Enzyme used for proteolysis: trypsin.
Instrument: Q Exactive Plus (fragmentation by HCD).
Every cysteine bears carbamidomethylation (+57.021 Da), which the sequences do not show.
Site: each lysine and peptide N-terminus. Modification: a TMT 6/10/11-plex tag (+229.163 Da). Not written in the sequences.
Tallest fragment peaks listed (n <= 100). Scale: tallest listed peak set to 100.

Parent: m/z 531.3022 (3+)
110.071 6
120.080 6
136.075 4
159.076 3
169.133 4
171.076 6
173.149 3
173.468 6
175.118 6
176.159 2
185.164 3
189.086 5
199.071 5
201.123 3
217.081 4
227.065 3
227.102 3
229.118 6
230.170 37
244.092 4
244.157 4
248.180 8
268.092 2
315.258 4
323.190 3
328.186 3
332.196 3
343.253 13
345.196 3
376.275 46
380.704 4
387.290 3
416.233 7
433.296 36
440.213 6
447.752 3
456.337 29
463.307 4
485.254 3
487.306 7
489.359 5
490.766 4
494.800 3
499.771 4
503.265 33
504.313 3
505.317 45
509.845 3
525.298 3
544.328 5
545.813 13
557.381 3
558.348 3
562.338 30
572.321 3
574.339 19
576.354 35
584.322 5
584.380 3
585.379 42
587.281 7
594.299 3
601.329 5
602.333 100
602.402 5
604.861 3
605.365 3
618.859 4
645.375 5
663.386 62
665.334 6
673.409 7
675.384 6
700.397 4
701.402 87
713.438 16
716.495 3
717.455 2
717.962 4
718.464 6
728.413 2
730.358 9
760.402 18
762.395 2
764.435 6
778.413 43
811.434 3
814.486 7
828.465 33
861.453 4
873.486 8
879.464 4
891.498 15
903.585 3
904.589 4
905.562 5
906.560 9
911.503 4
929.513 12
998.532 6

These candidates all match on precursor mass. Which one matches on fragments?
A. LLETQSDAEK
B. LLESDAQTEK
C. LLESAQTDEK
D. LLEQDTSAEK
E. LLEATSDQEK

Best fit: D

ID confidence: 99%
Annotation:
- 376.275: y1
- 505.317: y2
- 576.354: y3
- 663.386: y4
- 332.196: y4(2+)
- 764.435: y5
- 879.464: y6
- 343.253: b1
- 456.337: b2
- 585.379: b3
- 713.438: b4
- 828.465: b5
- 929.513: b6
- 487.306: y2-H2O
- 244.157: y2-H2O(2+)
- 558.348: y3-H2O
- 645.375: y4-H2O
- 323.190: y4-H2O(2+)
- 861.453: y6-H2O
- 811.434: b5-NH3
- 911.503: b6-H2O
- 998.532: b7-H2O
- 315.258: a1
- 557.381: a3
- 525.298: prec-H2O(3+)
- 230.170: tag ion